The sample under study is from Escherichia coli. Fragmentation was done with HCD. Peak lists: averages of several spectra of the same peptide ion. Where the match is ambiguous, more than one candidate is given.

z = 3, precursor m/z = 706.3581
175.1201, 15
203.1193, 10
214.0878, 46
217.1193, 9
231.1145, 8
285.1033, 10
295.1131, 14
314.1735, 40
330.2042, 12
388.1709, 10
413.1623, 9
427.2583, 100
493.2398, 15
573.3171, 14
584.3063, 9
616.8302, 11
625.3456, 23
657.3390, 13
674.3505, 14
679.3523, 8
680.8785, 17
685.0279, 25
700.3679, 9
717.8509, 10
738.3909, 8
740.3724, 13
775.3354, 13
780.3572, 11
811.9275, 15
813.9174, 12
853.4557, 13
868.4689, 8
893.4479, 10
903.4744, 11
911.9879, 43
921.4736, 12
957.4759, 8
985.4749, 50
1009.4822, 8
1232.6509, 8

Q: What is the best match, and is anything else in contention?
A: FM(ox)SLFDKHNKLDHEIAR
Match confidence: near certain

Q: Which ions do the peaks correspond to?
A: y1 = 175.1201, y5 = 625.3456, y6 = 740.3724, y7 = 853.4557, y10 = 1232.6509, y10^2+ = 616.8302, y11^2+ = 680.8785, y12^2+ = 738.3909, y13^2+ = 811.9275, y14^2+ = 868.4689, y15^2+ = 911.9879, y16^3+ = 657.3390, b2 = 295.1131, y15-17^2+ = 903.4744, b2-64 = 231.1145, prec-64^3+ = 685.0279, int(EIA) = 314.1735